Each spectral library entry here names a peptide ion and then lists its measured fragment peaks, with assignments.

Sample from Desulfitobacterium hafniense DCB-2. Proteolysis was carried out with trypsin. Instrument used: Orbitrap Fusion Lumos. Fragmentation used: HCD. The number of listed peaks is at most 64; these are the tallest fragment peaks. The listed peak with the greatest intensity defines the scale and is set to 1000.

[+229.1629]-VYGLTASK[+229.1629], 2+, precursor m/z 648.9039
136.08,32 [immonium Y]
139.09,21
173.15,39
175.16,27
176.16,42
178.25,88
186.15,50
188.16,96
188.17,14
197.13,15
218.15,16
221.09,20 [internal YG]
229.17,15
229.19,13
230.17,1000 [tag ion]
230.18,60
277.14,16
301.25,305 [a1]
305.18,15
315.26,19
329.24,278 [b1]
343.26,21
376.28,108 [y1]
460.76,14
463.31,125 [y2]
468.27,16
469.27,18
469.77,24
492.31,116 [b2]
521.33,14 [a3]
534.35,106 [y3]
539.31,18
548.31,17
549.33,174 [b3]
549.82,43
562.31,15
563.81,24
583.83,44
585.33,29
597.83,52
621.40,14
634.42,81 [a4]
635.40,117 [y4]
662.41,125 [b4]
675.87,45
719.43,23
745.45,25 [b5-H2O]
748.48,45 [y5]
763.46,81 [b5]
805.50,133 [y6]
811.44,16
816.48,27 [b6-H2O]
834.50,49 [b6]
921.53,36 [b7]
939.54,28
950.56,16 [y7-H2O]
968.57,195 [y7]
1067.64,38
1120.67,14
1138.68,119
1139.67,152
1141.68,103
1166.66,16
1169.66,39
Match probability: 99%

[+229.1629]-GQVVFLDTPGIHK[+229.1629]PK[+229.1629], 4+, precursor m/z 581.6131
110.07,85 [immonium H]
120.08,461 [immonium F]
155.08,79 [internal PG]
217.08,43 [internal DT]
229.12,51 [internal LD]
230.17,365 [tag ion]
233.17,100 [internal FL-CO]
256.13,23 [internal TPG]
261.16,59 [internal FL]
287.19,49 [b1]
307.20,63
313.25,44
330.27,23
376.19,91 [internal FLD]
376.28,102 [y1]
377.23,37
381.75,69
386.26,75
387.26,72 [a2]
405.23,48 [internal PGIH]
412.28,109 [y7^3]
415.25,508 [b2]
415.80,155 [y3^2]
422.25,26
445.96,30 [y8^3]
455.32,60 [y2-H2O]
473.33,848 [y2]
484.33,351 [y4^2]
486.33,219 [a3]
495.33,66 [internal HK[+229.1629]]
514.32,947 [b3]
523.32,25
539.35,23
540.87,62 [y5^2]
569.38,171 [y6^2]
585.40,110 [a4]
613.39,1000 [b4]
617.41,32
617.91,809 [y7^2]
646.42,34
659.43,25 [y8-H2O^2]
665.44,31 [internal GIHK[+229.1629]]
668.44,173 [y8^2]
672.47,25
673.47,29
716.94,72 [y9-H2O^2]
725.95,161 [y9^2]
732.47,75 [a5]
734.49,32
760.46,542 [b5]
762.49,142 [internal PGIHK[+229.1629]]
782.49,62 [y10^2]
809.53,25
810.53,30
830.59,94 [y3]
847.02,24 [y11-H2O^2]
856.03,57 [y11^2]
873.55,73 [b6]
967.65,70 [y4]
978.57,23
988.57,258 [b7]
1076.69,61
1077.69,93
1089.62,38 [b8]
Match probability: 99%

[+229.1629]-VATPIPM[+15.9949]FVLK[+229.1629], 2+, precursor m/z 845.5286
120.08,38 [immonium F]
173.15,32
176.16,29
178.25,208
181.10,83
183.15,54
186.15,40
188.16,36
230.17,740 [tag ion]
245.10,114 [internal PM[+15.9949]]
301.25,444 [a1]
328.17,122
329.24,420 [b1]
372.28,108 [a2]
376.28,349 [y1]
392.17,86 [internal PM[+15.9949]F]
399.24,68
399.27,39
400.28,565 [b2]
427.24,80
457.30,131
457.34,30
473.33,157 [a3]
483.32,161 [b3-H2O]
489.36,332 [y2]
491.24,55 [internal PM[+15.9949]FV]
501.33,711 [b3]
529.36,56
536.38,53
540.32,47
544.37,66
554.35,54
557.39,39
580.37,69 [b4-H2O]
588.43,111 [y3]
598.38,42 [b4]
637.37,29 [y9-NH3^2]
683.47,312 [a5]
711.46,451 [b5]
733.49,46
735.50,174 [y4]
757.47,36
759.46,33
792.52,45
804.52,52
813.53,388 [parent-CH4SO^2]
818.54,57 [y5-CH4SO]
838.01,58
891.56,50 [b7-CH4SO]
915.59,1000 [y6-CH4SO]
979.59,118 [y6]
984.61,125
1028.68,51 [y7-CH4SO]
1038.62,35 [b8-CH4SO]
1125.73,377 [y8-CH4SO]
1137.70,50 [b9-CH4SO]
1189.72,39 [y8]
1226.78,76 [y9-CH4SO]
1250.78,53 [b10-CH4SO]
1297.81,124 [y10-CH4SO]
1396.88,44
1467.92,63
1468.92,65
1471.93,62
Match probability: 99%

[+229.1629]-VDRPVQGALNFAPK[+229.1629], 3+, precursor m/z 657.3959
120.08,148 [immonium F]
169.13,46
228.14,51 [internal VQ]
230.17,366 [tag ion]
234.13,49 [internal NF-CO]
237.17,89 [y2^2]
262.12,43 [internal NF]
301.19,38
315.21,107
316.20,59
318.22,81
319.21,79
329.24,52 [b1]
340.70,48 [b4-NH3^2]
376.24,42
376.28,259 [y1]
384.75,38
414.30,60
444.27,128 [b2]
448.78,37
473.33,1000 [y2]
482.78,98 [b7-NH3^2]
491.29,73 [b7^2]
512.81,166
526.81,174 [b8^2]
527.38,64
544.37,208 [y3]
558.35,48
569.36,112
583.35,245 [b9^2]
600.37,41 [b3]
626.38,80
640.38,433 [b10^2]
651.72,40 [parent-NH3^3]
652.39,73
691.44,82 [y4]
699.91,109
700.41,115
713.91,115 [b11^2]
714.41,128 [b11^2 iso1]
749.43,60 [b12^2]
749.93,75 [b12^2 iso1]
751.47,39
763.96,41 [y12^2]
764.46,50 [y12^2 iso1]
779.47,106 [b5-NH3]
805.48,76 [y5]
906.53,56
907.03,117
907.53,205 [b6-NH3]
964.55,61 [b7-NH3]
1024.62,81 [a8]
1035.59,68 [b8-NH3]
1052.61,69 [b8]
1137.70,65
1251.75,37 [a10]
1279.74,93 [b10]
1398.82,68
1399.82,69
1469.85,120 [a12]
1470.86,129 [a12 iso1]
1497.85,38 [b12]
1498.85,42 [b12 iso1]
1655.92,37
Match probability: 99%

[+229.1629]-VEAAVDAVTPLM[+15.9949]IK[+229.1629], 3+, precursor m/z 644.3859
120.08,19
143.12,19 [internal AV-CO]
171.11,44 [internal AV]
178.25,48
180.10,38
183.15,200 [internal PL-CO]
199.11,25 [internal TP]
201.12,60 [internal VT]
211.15,114 [internal PL]
215.10,91 [internal VD]
230.17,204 [tag ion]
233.13,18 [internal LM[+15.9949]-CO]
261.13,19 [internal LM[+15.9949]]
272.16,31 [internal AVT]
286.14,46 [internal AVD]
286.70,25 [y3-CH4SO^2]
294.18,43 [internal TPL-H2O]
300.68,28
301.25,62 [a1]
312.19,24 [internal TPL]
318.70,21 [y3^2]
329.24,92 [b1]
343.25,18 [y4-CH4SO^2]
350.22,76
358.18,100 [internal PLM[+15.9949]]
375.25,22 [y4^2]
376.28,408 [y1]
391.77,50 [y5-CH4SO^2]
407.73,28
423.77,93 [y5^2]
430.29,26 [a2]
458.29,182 [b2]
474.30,22 [y6^2]
489.36,345 [y2]
499.35,25
501.33,35 [a3]
529.32,275 [b3]
543.31,27
545.38,24
568.83,23
571.37,18
572.37,50 [a4]
572.40,348 [y3-CH4SO]
599.36,21
600.36,686 [b4]
636.40,210 [y3]
671.43,30 [a5]
685.49,148 [y4-CH4SO]
699.43,208 [b5]
749.48,66 [y4]
782.54,434 [y5-CH4SO]
813.45,31
814.46,1000 [b6]
846.54,181 [y5]
857.50,35 [a7]
883.59,73 [y6-CH4SO]
884.49,19
885.49,593 [b7]
947.59,38 [y6]
956.57,30 [a8]
984.56,120 [b8]
1041.59,22
1067.60,57 [b9-H2O]
1085.61,40 [b9]
Match probability: 99%